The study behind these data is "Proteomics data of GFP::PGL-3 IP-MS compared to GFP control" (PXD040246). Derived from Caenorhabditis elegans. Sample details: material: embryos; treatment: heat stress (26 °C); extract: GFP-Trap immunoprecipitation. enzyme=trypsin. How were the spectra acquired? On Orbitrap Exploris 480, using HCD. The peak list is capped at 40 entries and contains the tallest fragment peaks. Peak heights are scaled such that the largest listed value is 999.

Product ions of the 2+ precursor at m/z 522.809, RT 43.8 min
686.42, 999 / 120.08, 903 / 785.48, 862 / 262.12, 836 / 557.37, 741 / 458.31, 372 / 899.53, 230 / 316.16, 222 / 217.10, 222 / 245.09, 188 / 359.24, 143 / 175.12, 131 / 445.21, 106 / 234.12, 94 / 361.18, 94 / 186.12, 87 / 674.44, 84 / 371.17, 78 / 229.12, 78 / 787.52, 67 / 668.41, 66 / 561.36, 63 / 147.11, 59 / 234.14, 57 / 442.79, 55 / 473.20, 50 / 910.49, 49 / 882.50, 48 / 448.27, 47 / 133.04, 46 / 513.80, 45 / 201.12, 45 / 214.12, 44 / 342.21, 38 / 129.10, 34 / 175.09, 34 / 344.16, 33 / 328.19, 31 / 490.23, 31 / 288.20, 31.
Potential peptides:
1) C[+57.0215]PLLLTISK	0.90
Modifications: carbamidomethylation on C1 | Formula: C47H85N11O13S | Matched intensity: 9% | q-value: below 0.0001 | Organism: Caenorhabditis elegans | Neutral mass: 1043.603 Da
Fragment ions:
686.42, 999 = n/a / 120.08, 903 = n/a / 785.48, 862 = n/a / 262.12, 836 = n/a / 557.37, 741 = n/a / 458.31, 372 = n/a / 899.53, 230 = n/a / 316.16, 222 = n/a / 217.10, 222 = n/a / 245.09, 188 = n/a / 359.24, 143 = n/a / 175.12, 131 = n/a / 445.21, 106 = n/a / 234.12, 94 = n/a / 361.18, 94 = n/a / 186.12, 87 = n/a / 674.44, 84 = y6 / 371.17, 78 = b3 / 229.12, 78 = n/a / 787.52, 67 = y7 / 668.41, 66 = n/a / 561.36, 63 = y5 / 147.11, 59 = y1 / 234.14, 57 = y2 / 442.79, 55 = y8 2+ / 473.20, 50 = n/a / 910.49, 49 = n/a / 882.50, 48 = n/a / 448.27, 47 = y4 / 133.04, 46 = a1 / 513.80, 45 = p-H2O 2+ / 201.12, 45 = n/a / 214.12, 44 = n/a / 342.21, 38 = n/a / 129.10, 34 = y1-H2O / 175.09, 34 = n/a / 344.16, 33 = n/a / 328.19, 31 = n/a / 490.23, 31 = n/a / 288.20, 31 = n/a.